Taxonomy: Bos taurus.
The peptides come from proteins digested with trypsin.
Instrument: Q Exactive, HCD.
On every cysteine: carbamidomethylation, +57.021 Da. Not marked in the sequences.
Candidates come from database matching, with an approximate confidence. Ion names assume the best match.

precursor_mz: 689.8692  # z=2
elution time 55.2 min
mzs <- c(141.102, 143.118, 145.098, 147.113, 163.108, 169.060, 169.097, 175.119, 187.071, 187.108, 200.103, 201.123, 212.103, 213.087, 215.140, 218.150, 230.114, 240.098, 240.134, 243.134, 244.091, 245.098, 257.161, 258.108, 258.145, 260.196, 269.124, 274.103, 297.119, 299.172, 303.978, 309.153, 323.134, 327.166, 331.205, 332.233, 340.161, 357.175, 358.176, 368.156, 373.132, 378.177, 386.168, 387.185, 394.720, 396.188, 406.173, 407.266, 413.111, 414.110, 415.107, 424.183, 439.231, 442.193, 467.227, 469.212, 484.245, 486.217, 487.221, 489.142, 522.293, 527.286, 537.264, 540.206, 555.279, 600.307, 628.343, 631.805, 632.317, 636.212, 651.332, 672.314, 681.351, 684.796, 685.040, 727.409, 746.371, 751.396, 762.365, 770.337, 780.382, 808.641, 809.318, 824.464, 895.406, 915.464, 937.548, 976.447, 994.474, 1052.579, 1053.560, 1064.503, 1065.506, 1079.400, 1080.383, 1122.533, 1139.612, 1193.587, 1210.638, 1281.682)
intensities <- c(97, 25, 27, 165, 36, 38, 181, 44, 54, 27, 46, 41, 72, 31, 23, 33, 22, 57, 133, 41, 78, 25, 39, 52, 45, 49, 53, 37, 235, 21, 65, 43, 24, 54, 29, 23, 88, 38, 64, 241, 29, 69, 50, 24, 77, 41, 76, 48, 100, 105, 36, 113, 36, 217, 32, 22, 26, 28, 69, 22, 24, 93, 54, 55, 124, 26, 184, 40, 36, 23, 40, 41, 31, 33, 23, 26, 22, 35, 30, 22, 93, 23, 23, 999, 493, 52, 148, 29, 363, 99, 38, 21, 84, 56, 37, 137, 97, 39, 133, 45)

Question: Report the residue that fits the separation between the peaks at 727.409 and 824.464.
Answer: gap=97.055; residue=proline (P); residue mass=97.053

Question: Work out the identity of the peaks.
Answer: 175.12 -> y1 | 331.21 -> y3 | 628.34 -> y6 | 727.41 -> y7 | 824.46 -> y8 | 937.55 -> y9 | 1052.58 -> y10 | 1139.61 -> y11 | 1210.64 -> y12 | 1281.68 -> y13 | 169.10 -> b2 | 240.13 -> b3 | 327.17 -> b4 | 442.19 -> b5 | 555.28 -> b6 | 751.40 -> b8 | 257.16 -> y2-NH3 | 309.15 -> b4-H2O | 424.18 -> b5-H2O | 537.26 -> b6-H2O | 141.10 -> a2 | 299.17 -> a4 | 527.29 -> a6 | 681.35 -> precursor-NH3++ | 212.10 -> internal-AAS-H2O | 230.11 -> internal-AAS | 240.10 -> internal-AEG-H2O | 258.11 -> internal-AEG | 274.10 -> internal-ASD | 357.18 -> internal-AEGV | 387.19 -> internal-ASDL | 407.27 -> internal-LPVP

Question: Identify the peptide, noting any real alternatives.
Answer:
1. PAASDLPVPAEGVR (99%)

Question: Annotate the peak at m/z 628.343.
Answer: It is y6 at m/z 628.343: the last 6 residues (PAEGVR), charge 1+.

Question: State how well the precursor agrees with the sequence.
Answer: The m/z should be 689.8699 in theory, so the error is -1.0 ppm.

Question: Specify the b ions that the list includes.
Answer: b2, b3, b4, b5, b6 and b8.

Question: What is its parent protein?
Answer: L-caldesmon (Q8HYY3), residues 439 to 452; it is shared, with other genes numbering 1.